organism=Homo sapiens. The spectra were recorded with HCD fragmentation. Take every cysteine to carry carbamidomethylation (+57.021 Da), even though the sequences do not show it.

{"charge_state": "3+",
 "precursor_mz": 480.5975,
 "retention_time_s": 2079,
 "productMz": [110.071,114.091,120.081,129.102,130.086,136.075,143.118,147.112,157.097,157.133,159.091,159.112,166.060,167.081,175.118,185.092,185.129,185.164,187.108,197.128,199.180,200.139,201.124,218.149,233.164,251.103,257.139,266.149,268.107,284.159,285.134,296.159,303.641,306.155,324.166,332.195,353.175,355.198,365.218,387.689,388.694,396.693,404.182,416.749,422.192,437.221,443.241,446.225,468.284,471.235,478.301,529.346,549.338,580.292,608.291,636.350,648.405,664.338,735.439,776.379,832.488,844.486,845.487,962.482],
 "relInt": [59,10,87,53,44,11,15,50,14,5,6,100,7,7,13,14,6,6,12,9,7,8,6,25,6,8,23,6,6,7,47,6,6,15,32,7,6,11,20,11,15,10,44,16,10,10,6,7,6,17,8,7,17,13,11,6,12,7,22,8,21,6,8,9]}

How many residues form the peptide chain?
13 residues long.

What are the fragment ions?
H immonium at 110.071, F immonium at 120.081, y1-H2O at 129.102, y1-NH3 at 130.086, y1 at 147.112, internal PS-CO at 157.097, internal AL-CO at 157.133, a2 at 159.112, internal PS-H2O at 167.081, internal PS at 185.092, internal AL at 185.129, b2 at 187.108, y2-H2O at 200.139, y2-NH3 at 201.124, y2 at 218.149, internal HF-CO at 257.139, internal PSV-H2O at 266.149, internal PSV at 284.159, internal HF at 285.134, b3-H2O at 306.155, b3 at 324.166, internal ALF at 332.195, b6^2+ at 353.175, internal PSVA at 355.198, y3 at 365.218, b7-H2O^2+ at 387.689, b7^2+ at 396.693, y8^2+ at 416.749, internal HFH at 422.192, b8-H2O^2+ at 437.221, a4 at 443.241, b8^2+ at 446.225, b4 at 471.235, y4 at 478.301, y5 at 549.338, b5 at 608.291, y6 at 648.405, y7 at 735.439, y8 at 832.488, b9 at 962.482

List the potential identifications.
SVHFHPSVALFAK (0.99)

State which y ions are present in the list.
y1, y2, y3, y4, y5, y6, y7 and y8.

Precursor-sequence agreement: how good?
The expected m/z is 480.5980, making the error -1.0 ppm.